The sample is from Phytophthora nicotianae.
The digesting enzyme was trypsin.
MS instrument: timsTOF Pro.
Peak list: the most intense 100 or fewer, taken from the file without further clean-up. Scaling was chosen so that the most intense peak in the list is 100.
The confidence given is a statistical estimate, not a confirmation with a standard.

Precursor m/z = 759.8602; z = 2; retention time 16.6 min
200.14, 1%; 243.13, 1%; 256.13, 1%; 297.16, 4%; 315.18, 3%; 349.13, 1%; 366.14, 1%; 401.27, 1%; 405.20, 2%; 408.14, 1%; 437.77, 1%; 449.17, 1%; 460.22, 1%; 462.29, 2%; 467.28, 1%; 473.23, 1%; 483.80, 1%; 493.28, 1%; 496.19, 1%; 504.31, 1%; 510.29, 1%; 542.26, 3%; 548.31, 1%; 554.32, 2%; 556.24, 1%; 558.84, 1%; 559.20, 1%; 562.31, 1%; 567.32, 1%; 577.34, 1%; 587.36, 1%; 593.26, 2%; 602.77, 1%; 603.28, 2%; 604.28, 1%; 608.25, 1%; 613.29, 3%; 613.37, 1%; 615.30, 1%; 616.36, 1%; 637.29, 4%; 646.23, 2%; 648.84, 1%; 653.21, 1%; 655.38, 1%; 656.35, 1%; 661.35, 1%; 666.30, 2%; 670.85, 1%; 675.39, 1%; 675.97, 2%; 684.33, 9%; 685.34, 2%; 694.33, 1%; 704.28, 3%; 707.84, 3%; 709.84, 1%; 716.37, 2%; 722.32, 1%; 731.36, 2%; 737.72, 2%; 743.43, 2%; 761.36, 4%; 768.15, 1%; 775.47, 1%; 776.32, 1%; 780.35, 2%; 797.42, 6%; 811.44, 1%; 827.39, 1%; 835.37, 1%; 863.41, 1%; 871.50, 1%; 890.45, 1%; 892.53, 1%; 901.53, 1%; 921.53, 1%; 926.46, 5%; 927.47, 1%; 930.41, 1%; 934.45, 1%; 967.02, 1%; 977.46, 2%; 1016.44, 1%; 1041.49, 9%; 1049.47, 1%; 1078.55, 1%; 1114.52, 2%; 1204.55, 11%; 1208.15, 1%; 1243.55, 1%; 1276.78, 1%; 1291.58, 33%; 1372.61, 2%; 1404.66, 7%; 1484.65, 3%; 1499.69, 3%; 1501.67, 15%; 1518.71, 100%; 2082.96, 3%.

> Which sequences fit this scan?
NLSYDEIAAHEEK
Confidence: 99%

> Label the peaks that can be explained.
parent: 1518.71
y11: 1291.58
y10: 1204.55
y6: 684.33
y9: 1041.49
y12: 1404.66
y7: 797.42
y8: 926.46
b3-H2O: 297.16
y11-H2O^2: 637.29
y5: 613.29
y4: 542.26
y3: 405.20
b5: 593.26
b9: 977.46
y6 M+1: 685.34
b10: 1114.52
b12: 1372.61
b4-H2O: 460.22
y10^2: 602.77
int. YDE: 408.14
b11: 1243.55
a2: 200.14

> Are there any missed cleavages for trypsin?
Zero missed sites.